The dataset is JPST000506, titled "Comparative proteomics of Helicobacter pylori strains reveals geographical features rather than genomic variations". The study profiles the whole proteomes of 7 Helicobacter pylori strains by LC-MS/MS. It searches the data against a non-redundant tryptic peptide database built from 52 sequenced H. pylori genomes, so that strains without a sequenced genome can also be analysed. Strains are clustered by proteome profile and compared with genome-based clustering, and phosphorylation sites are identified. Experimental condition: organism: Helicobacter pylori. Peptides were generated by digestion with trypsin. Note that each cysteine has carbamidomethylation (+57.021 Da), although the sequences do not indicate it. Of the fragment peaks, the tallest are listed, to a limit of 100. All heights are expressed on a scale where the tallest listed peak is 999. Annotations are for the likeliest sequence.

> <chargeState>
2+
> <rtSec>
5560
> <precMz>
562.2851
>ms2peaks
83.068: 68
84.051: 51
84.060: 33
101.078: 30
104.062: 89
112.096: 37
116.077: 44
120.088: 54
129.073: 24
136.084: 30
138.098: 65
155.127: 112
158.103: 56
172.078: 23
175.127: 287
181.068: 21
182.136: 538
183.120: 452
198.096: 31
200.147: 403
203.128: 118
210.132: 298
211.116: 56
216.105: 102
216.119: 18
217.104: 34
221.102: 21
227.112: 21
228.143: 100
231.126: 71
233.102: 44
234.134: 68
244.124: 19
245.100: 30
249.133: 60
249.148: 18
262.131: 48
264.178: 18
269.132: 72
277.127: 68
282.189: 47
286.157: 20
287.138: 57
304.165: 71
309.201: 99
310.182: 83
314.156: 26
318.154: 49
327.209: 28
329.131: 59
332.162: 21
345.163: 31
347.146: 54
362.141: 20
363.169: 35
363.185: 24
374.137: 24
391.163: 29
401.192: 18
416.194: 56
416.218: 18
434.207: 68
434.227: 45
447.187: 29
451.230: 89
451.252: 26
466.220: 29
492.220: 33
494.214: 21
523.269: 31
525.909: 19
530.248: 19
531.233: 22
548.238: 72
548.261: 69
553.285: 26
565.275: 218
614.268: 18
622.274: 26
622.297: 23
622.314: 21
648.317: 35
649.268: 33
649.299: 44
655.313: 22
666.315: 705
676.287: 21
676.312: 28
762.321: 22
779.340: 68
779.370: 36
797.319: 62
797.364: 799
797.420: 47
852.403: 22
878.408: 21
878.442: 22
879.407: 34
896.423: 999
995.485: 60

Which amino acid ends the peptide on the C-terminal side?
R = arginine.

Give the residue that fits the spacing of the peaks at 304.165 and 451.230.
The gap amounts to 147.065; the matching residue is phenylalanine (F) at residue mass 147.068.

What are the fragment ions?
- y2-NH3, 287.138
- y2, 304.165
- b3-NH3, 310.182
- internal-VMT-H2O, 314.156
- b3, 327.209
- internal-VMT, 332.162
- internal-TNF, 363.169
- internal-NFE, 391.163
- y3-NH3, 434.207
- y3, 451.230
- y4-NH3, 548.238
- precursor-H2O²⁺, 553.285
- y4, 565.275
- y5-H2O, 648.317
- y5-NH3, 649.299
- b6-H2O, 655.313
- y5, 666.315
- y6-H2O, 779.340
- y6, 797.364
- y7-H2O, 878.408
- y7-NH3, 879.407
- y7, 896.423
- y8, 995.485

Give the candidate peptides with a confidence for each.
1. QVVMTNFER	99%

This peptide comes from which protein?
Oligoendopeptidase F, plasmid (pepF1, A0AAD1DBB7, Helicobacter pylori), residues 436 to 444; it is shared, with other genes numbering 36.

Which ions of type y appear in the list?
y2, y3, y4, y5, y6, y7 and y8.

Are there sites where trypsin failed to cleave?
The peptide contains none.

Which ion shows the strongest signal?
m/z 896.423 is due to y7, that is, the last 7 residues (VMTNFER), charge 1+.